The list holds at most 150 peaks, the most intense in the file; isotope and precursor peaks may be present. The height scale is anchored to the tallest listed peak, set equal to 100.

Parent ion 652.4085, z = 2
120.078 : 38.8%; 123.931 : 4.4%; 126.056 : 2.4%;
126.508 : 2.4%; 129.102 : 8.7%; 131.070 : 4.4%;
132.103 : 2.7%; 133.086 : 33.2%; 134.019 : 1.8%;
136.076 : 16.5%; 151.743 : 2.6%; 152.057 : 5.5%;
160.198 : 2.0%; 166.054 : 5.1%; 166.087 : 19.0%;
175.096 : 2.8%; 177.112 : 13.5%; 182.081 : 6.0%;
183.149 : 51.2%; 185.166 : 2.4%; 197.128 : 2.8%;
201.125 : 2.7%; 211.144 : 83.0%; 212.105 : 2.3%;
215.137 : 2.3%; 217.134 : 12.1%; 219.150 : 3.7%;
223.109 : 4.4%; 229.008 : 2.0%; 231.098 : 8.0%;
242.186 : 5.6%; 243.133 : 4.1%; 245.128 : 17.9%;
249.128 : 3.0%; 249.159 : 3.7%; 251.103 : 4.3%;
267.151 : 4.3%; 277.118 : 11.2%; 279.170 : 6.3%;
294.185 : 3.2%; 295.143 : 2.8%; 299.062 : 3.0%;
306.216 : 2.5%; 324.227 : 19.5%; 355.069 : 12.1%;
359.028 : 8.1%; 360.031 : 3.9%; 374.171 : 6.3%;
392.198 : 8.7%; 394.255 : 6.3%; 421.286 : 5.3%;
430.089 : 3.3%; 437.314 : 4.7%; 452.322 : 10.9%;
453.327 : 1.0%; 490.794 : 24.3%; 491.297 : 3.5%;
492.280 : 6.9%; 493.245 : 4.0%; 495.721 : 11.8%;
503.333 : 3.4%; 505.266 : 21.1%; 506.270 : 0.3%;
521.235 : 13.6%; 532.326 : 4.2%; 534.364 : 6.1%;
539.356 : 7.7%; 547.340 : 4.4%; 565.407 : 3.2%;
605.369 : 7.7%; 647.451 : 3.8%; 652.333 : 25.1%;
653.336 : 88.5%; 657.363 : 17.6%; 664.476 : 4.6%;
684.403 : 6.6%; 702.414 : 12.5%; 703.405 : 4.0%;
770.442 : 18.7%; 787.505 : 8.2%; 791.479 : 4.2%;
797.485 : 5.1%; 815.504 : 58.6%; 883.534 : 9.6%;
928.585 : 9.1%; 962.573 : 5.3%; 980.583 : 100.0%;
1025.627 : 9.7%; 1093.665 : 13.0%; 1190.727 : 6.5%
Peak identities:
- y8, 980.583
- b2, 211.144
- a2, 183.149
- y8^2, 490.794
- b3, 324.227
- y1, 166.087
- y6, 770.442
- y5, 657.363
- immonium Y, 136.076
- y9, 1093.665
- int(PLIKSY), 702.414
- int(PLIK), 452.322
- b9, 1025.627
- y7, 883.534
- int(PLIKS), 539.356
- int(IKSY), 492.280
- y10, 1190.727
- y2, 279.170
- b5, 534.364
- int(IK), 242.186
- b4, 421.286
- y8-18, 962.573
- int(LPLI), 437.314
- y9^2, 547.340
- int(SY-28), 223.109
- int(SY), 251.103
- b6, 647.451
- y8^2 iso1, 491.297
- b3-18, 306.216
- int(PLIK) iso1, 453.327
Best hit: IPLPLIKSYLF
Estimated probability: 99%
Molecular formula: C67H106N12O14 | Calculated mass: 1302.7951 Da | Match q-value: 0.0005 | Taxon: Homo sapiens | Observed mass: 1302.802 Da | Residues the ladder does not order: K7-Y9

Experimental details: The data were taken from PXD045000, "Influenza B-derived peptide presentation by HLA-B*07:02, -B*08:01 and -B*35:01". Derived from Homo sapiens. The sample: strain: C1R.B*35:01; material: B-lymphoblastoid cells; genotype: transfected with HLA-B*35:01; treatment: uninfected; extract: HLA class I peptides immunopurified with W6/32 antibody; fraction: pool 7. Prep note: protease digestion skipped. Measurements were performed with Q Exactive as the instrument.